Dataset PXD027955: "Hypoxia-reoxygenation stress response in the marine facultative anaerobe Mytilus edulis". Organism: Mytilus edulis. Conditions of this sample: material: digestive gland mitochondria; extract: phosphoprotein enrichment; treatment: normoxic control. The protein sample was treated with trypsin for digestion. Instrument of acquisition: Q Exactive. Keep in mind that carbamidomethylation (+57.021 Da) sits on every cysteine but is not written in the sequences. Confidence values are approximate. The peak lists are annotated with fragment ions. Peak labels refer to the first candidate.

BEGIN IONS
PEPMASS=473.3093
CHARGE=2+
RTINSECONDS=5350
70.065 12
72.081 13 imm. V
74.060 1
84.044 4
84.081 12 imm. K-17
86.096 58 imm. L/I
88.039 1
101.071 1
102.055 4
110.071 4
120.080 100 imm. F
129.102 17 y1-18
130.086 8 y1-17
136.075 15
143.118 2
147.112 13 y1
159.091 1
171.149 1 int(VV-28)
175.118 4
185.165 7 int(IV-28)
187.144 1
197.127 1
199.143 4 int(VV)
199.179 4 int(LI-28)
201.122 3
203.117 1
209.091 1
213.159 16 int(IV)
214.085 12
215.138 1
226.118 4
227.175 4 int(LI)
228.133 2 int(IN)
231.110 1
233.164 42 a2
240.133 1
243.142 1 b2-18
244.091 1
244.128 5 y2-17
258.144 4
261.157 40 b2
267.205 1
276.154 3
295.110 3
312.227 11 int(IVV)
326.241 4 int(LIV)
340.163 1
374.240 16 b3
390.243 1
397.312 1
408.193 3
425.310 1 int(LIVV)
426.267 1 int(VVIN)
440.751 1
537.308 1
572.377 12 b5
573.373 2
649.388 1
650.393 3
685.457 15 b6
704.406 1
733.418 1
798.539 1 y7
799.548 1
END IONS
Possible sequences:
#1 FLIVVINK, probability 0.99
Modifications: none; Molecular formula: C47H80N10O10; Mass error: -1.9 ppm; Explained intensity: 79%; Cleavages seen: 6 of 7; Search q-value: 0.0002; From protein: ERF3 (MEDL_60514, A0A8S3URJ0); Residues: 299-306; Protein's organism: Mytilus edulis; Neutral mass: 944.604 Da; Residues whose order the peaks leave open: none